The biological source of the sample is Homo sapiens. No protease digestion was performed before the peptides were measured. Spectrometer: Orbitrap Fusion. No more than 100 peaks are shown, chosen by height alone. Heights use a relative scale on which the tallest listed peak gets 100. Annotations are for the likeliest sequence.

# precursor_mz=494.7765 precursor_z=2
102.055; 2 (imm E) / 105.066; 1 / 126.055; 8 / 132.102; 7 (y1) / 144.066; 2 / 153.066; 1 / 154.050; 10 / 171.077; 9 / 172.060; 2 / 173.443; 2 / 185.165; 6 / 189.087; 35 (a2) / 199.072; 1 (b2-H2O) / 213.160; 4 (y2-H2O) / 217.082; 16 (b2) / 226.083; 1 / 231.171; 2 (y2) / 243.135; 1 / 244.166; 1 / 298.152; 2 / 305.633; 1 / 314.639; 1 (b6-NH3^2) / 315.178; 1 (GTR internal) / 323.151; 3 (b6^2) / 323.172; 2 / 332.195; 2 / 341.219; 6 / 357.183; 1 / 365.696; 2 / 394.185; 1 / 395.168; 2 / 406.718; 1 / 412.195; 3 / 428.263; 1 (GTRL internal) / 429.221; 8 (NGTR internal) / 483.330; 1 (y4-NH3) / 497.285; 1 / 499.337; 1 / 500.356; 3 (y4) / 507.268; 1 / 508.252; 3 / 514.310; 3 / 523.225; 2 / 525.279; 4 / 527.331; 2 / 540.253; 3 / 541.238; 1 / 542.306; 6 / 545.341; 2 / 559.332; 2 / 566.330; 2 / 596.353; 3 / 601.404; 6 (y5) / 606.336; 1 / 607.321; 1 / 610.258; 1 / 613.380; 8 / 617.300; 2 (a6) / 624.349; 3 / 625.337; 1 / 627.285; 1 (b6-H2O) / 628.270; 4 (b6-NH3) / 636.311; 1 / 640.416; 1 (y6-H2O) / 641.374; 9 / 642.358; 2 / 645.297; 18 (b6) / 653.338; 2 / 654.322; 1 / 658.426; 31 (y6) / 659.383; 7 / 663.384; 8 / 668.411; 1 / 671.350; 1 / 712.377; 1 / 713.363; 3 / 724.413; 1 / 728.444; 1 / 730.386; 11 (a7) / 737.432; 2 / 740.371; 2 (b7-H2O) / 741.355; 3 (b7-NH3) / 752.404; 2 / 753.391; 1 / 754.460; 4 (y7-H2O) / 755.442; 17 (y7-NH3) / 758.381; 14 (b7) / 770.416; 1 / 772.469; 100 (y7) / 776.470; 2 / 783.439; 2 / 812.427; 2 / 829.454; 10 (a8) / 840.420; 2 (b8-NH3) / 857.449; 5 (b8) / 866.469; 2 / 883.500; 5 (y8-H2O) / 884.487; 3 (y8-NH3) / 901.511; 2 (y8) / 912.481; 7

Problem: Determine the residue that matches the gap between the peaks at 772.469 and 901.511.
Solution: Spacing 129.042 -> glutamate (E), residue mass 129.043.

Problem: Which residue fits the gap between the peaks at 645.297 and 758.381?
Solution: That is a gap of 113.084, so it matches leucine or isoleucine (L/I) (residue mass 113.084).

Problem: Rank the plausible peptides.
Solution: {"SENGTRLVL": "99%"}

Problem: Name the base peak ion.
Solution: The ion observed at m/z 772.469 is y7. It represents the last 7 residues (NGTRLVL), charge 1+.

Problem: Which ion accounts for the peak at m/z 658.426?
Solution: Peak at m/z 658.426, assigned y6: the last 6 residues (GTRLVL), charge 1+.